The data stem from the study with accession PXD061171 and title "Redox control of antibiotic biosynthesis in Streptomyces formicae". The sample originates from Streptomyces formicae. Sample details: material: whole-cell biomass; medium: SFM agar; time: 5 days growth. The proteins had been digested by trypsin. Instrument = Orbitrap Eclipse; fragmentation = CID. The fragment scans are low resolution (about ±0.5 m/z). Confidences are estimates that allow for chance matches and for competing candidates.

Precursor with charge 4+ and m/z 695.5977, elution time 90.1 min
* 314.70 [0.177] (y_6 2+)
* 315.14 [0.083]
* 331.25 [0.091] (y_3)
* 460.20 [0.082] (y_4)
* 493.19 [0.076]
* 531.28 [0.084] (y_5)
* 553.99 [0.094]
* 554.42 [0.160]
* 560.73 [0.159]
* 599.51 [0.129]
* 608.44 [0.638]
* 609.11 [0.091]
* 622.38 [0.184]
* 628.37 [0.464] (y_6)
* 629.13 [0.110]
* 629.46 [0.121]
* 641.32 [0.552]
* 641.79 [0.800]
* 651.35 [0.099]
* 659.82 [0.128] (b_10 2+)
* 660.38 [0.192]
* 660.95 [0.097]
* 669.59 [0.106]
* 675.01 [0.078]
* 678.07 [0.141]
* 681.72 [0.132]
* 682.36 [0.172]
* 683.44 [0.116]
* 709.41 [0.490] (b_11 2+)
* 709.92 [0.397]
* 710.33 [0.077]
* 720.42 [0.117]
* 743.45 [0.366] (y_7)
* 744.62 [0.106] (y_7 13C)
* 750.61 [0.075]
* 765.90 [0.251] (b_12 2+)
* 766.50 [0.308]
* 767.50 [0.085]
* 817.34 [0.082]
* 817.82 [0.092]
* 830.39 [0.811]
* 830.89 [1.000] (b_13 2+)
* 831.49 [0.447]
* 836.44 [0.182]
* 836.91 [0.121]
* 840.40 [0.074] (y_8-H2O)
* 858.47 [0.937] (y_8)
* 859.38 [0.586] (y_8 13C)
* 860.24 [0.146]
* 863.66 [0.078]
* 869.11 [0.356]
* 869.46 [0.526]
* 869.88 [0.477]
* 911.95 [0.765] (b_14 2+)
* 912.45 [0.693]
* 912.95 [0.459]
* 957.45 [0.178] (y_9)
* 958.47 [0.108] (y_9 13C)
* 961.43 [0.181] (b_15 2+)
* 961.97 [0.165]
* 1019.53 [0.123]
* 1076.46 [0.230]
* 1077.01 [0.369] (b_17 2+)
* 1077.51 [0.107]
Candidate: (tmtpro)-GGFDAVLC(cam)HGVLEYVDDPAEGVR (high, 99%)
Mods: a TMTpro tag on the N-terminus and carbamidomethylation on C8; Share of listed intensity explained: 38%; Protein: S-adenosylmethionine-dependent methyltransferase (KY5_2078c, A0A291Q6G1); Residues: 124-146